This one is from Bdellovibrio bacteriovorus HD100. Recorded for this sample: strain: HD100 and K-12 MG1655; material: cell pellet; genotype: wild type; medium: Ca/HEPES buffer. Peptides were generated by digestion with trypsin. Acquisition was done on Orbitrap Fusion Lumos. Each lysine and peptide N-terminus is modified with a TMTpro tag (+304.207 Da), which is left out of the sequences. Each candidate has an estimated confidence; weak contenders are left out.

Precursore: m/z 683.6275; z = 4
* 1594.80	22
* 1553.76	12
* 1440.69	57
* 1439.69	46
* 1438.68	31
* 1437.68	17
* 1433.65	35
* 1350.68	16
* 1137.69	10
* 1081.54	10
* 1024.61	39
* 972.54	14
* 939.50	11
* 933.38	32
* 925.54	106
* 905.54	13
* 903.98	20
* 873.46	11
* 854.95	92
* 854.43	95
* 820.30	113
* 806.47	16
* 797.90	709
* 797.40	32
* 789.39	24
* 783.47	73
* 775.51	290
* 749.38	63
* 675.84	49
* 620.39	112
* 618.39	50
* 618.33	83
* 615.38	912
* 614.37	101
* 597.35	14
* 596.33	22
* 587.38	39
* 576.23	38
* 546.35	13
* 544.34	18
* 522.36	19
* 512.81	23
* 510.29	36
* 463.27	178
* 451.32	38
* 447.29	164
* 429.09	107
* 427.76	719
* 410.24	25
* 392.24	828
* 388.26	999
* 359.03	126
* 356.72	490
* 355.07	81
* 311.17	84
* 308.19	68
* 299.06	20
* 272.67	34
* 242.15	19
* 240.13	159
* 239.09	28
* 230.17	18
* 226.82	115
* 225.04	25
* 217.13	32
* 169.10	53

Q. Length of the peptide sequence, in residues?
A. 21 amino acid residues.

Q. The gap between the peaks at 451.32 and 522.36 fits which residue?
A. Between the peaks lies a gap of 71.04, matching alanine (A), for which the residue mass is 71.04.

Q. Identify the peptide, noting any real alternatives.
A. AAPAPAAAVIPFDTDEDPRAK
How sure: 0.99

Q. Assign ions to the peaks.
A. 169.10 = internal-AP, 226.82 = y3³⁺, 240.13 = internal-APA, 242.15 = internal-AAV, 311.17 = internal-APAA, 388.26 = y4²⁺, 410.24 = internal-PAAAV, 447.29 = b2, 451.32 = y1, 510.29 = y6²⁺, 522.36 = y2, 544.34 = b3, 576.23 = internal-PFDTD, 587.38 = a4, 615.38 = b4, 618.33 = y8²⁺, 675.84 = y9²⁺, 749.38 = y10²⁺, 775.51 = y4, 783.47 = b6, 789.39 = y11-NH3²⁺, 797.90 = y11²⁺, 903.98 = y13²⁺, 925.54 = b8, 939.50 = y14²⁺, 1024.61 = b9, 1137.69 = b10, 1350.68 = y9, 1594.80 = y11

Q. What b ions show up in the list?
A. b2, b3, b4, b6, b8, b9 and b10.

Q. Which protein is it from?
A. Chemotaxis protein (Bd0663, Q6MQ24), residues 522 to 542.

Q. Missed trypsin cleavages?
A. Yes: after R19 (1 in all).